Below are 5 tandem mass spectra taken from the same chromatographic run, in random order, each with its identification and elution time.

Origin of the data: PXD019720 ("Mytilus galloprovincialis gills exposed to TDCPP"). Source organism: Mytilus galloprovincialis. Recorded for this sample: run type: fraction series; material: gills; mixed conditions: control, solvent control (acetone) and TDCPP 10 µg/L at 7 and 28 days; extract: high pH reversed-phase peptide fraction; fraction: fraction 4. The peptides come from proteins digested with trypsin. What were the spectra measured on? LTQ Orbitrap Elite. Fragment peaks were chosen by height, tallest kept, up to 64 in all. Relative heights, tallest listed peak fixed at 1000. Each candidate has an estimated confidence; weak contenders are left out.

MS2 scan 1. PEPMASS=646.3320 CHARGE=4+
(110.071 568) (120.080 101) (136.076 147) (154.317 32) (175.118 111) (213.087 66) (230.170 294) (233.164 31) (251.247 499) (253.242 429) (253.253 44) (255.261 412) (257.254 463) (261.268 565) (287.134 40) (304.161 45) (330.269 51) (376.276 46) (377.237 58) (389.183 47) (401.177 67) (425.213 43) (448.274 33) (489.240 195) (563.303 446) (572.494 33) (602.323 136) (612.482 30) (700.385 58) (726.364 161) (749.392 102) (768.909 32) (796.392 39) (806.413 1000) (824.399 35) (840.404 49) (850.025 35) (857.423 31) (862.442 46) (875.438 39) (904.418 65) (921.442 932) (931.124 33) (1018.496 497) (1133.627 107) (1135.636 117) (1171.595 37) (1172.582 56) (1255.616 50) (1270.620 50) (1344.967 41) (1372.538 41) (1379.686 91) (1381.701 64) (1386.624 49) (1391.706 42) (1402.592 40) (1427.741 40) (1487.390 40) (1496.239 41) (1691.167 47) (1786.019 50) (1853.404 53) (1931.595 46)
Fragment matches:
y1 175.12
y2 304.16
y4 489.24
y5 602.32
y6 749.39
y7 806.41
y8 921.44
y9 1018.50
b1 377.24
b2 448.27
b3 563.30
b4 726.36
b5 840.40
b8 1427.74
y2-NH3 287.13
y3-NH3 401.18
y8-NH3 904.42
int(PN[Deamidated]) 213.09
H immonium 110.07
F immonium 120.08
Y immonium 136.08
tag ion 230.17
Peptide: [TMT6plex]-FADYNK[TMT6plex]ETHPN[Deamidated]GFLANER, near certain
Recorded at 109.3 min

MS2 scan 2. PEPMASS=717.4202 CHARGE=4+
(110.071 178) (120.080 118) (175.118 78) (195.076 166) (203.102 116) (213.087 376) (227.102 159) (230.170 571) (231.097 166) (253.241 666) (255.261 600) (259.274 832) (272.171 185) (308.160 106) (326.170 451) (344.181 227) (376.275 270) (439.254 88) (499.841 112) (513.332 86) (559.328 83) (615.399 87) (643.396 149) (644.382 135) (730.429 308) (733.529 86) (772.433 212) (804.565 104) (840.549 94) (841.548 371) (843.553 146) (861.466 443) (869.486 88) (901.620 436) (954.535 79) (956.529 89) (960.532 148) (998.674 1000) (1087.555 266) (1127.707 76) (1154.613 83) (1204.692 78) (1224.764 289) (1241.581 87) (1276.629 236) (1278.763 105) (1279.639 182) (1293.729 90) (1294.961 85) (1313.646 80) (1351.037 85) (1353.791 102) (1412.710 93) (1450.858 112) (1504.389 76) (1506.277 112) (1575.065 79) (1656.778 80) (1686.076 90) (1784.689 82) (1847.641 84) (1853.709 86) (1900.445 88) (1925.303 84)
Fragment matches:
y1 376.28
y2 733.53
y3 804.57
y4 901.62
y5 998.67
y5²⁺ 499.84
y6 1127.71
y7 1224.76
y8 1353.79
y9 1450.86
b2 231.10
b3 344.18
b2-H2O 213.09
b3-H2O 326.17
b4-H2O 439.25
b14-H2O²⁺ 861.47
a2 203.10
int(SGLK[TMT6plex]) 615.40
int(GLK[TMT6plex]D) 643.40
tag ion 230.17
Peptide: ETLLVMSGLK[TMT6plex]DPEPEPPAK[TMT6plex]K[TMT6plex], near certain
Recorded at 126.9 min

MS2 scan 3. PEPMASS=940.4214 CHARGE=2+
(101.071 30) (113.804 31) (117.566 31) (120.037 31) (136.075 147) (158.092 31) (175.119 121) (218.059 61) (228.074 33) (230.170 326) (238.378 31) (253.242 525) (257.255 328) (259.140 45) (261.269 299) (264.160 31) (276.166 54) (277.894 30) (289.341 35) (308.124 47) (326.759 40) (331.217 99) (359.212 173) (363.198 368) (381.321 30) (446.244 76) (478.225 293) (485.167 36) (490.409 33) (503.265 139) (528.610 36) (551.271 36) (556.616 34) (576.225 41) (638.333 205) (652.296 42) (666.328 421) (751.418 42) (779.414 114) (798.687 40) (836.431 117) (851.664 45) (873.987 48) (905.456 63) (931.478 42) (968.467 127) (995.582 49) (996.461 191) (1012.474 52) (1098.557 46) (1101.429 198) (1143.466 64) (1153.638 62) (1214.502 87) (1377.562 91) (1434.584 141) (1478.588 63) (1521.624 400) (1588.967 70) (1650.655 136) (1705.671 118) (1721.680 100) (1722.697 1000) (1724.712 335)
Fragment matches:
y1 175.12
y2 276.17
y3 363.20
y4 478.23
y9 1101.43
y10 1214.50
y11 1377.56
y12 1434.58
y13 1521.62
b1 359.21
b2 446.24
b3 503.27
b4 666.33
b5 779.41
b6 836.43
b7 996.46
y1-NH3 158.09
y2-NH3 259.14
y5-NH3 576.23
a1 331.22
a4 638.33
a5 751.42
a7 968.47
int(GC[Carbamidomethyl]) 218.06
int(SGY) 308.12
Q immonium 101.07
Y immonium 136.08
tag ion 230.17
Peptide: [TMT6plex]-ESGYIGC[Carbamidomethyl]YQDDSTR, near certain
Recorded at 86.3 min

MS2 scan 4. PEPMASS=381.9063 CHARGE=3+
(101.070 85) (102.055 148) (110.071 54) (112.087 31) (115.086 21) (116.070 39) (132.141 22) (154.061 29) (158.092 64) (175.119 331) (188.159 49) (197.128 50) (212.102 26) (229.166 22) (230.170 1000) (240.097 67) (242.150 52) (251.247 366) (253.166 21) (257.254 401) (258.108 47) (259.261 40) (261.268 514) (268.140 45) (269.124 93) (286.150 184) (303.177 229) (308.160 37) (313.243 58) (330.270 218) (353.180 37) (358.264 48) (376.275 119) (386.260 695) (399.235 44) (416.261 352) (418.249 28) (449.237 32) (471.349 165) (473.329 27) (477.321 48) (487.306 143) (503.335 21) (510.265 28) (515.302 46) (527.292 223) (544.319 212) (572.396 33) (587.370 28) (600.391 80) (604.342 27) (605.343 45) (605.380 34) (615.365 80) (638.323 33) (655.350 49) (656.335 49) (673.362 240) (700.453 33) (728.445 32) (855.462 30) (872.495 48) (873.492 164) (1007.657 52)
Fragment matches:
y1 175.12
y2 303.18
y3 416.26
y4 544.32
y5 673.36
b2 471.35
b3 600.39
b4 728.45
y1-NH3 158.09
y2-NH3 286.15
y3-NH3 399.24
y4-NH3 527.29
y5-H2O 655.35
y5-NH3 656.34
a3 572.40
a4 700.45
int(K[TMT6plex]EQ) 615.37
Q immonium 101.07
E immonium 102.06
R-NH3 immonium 112.09
tag ion 230.17
Peptide: IK[TMT6plex]EQLQR, near certain
Recorded at 30.0 min

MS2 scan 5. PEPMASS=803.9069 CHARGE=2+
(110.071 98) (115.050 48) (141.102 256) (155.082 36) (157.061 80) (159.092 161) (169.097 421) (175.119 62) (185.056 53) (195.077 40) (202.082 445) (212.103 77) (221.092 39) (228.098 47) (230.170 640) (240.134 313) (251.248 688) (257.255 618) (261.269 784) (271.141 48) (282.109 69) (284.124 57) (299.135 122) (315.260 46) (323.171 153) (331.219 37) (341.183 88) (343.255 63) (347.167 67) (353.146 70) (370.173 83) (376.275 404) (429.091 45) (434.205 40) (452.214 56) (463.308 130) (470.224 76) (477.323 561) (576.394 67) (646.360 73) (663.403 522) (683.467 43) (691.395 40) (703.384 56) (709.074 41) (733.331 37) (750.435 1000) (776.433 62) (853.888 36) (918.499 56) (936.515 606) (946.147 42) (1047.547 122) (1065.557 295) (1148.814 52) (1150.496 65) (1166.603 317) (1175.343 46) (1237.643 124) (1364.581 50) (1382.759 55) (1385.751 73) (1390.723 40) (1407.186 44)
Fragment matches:
y1 376.28
y2 477.32
y3 663.40
y4 750.44
y5 936.52
y6 1065.56
y7 1166.60
y8 1237.64
b2 202.08
b3 299.14
b4 370.17
y5-H2O 918.50
y6-H2O 1047.55
b2-NH3 185.06
b3-NH3 282.11
b4-NH3 353.15
a3 271.14
int(PA-CO) 141.10
int(PA) 169.10
int(NP) 212.10
int(PAA) 240.13
int(PAAT) 341.18
int(PAATE) 470.22
W immonium 159.09
tag ion 230.17
Peptide: SNPAATEWSWTK[TMT6plex], near certain
Recorded at 120.6 min